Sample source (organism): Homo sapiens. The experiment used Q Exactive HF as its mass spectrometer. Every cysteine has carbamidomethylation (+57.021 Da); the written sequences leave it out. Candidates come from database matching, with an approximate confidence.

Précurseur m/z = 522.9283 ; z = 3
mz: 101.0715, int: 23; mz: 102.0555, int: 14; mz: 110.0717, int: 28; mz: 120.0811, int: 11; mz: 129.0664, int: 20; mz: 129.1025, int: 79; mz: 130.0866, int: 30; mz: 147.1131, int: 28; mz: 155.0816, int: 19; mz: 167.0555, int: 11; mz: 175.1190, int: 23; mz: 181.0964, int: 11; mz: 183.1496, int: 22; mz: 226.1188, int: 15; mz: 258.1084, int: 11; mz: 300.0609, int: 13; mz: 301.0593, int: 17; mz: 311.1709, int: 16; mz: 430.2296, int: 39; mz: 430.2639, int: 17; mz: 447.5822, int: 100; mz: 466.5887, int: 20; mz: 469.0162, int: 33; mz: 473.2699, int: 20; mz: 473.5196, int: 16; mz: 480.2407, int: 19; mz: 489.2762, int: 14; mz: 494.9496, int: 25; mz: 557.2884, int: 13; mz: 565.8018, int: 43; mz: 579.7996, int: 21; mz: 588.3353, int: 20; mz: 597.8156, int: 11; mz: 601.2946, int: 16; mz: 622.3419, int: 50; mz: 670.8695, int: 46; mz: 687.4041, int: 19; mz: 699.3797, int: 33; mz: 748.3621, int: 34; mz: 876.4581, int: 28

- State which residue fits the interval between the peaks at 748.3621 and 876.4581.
  The difference is 128.0960, which corresponds to lysine (K), residue mass 128.0950.

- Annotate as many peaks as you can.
  147.1131 y1 | 430.2296 y4 | 601.2946 y6 | 748.3621 y7 | 876.4581 y8 | 480.2407 y13^3 | 129.0664 b2 | 226.1188 b3 | 129.1025 y1-H2O | 130.0866 y1-NH3 | 565.8018 y11-H3PO4^2 | 622.3419 y12-H3PO4^2 | 670.8695 y13-H3PO4^2 | 699.3797 y14-H3PO4^2 | 101.0715 a2 | 155.0816 int. GP | 102.0555 E immonium | 120.0811 F immonium

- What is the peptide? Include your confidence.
  AGPLS[Phospho]GKKFGNPGEK
Probability correct: 99%